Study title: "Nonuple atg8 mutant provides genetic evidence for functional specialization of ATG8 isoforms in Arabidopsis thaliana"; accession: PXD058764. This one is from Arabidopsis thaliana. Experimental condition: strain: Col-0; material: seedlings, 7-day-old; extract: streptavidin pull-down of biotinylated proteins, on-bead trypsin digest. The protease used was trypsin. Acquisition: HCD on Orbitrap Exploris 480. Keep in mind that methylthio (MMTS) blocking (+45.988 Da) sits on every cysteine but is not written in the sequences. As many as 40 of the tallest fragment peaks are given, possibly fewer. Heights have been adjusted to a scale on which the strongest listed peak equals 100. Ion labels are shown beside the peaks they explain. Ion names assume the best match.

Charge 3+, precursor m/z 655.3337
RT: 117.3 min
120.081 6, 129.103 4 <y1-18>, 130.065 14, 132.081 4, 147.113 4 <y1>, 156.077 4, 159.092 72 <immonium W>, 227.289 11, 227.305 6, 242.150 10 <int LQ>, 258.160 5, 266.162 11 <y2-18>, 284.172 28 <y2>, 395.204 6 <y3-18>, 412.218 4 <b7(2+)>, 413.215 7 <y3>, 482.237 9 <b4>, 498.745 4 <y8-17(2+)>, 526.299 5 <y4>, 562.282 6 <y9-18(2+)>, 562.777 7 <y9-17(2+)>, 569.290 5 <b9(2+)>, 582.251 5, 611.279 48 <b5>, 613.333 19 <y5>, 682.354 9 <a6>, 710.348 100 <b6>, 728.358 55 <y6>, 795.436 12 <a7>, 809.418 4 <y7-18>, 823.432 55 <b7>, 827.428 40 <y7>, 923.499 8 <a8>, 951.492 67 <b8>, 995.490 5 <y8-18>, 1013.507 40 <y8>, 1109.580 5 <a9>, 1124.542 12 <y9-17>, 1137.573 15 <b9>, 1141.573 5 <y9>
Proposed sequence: [-17.0265]-QRVDEVLQWVDSLEHK (0.99)
Chemical formula: C87H134N24O28; Monoisotopic mass: 1962.9799 Da; Stretches of unproven order: Q1-D4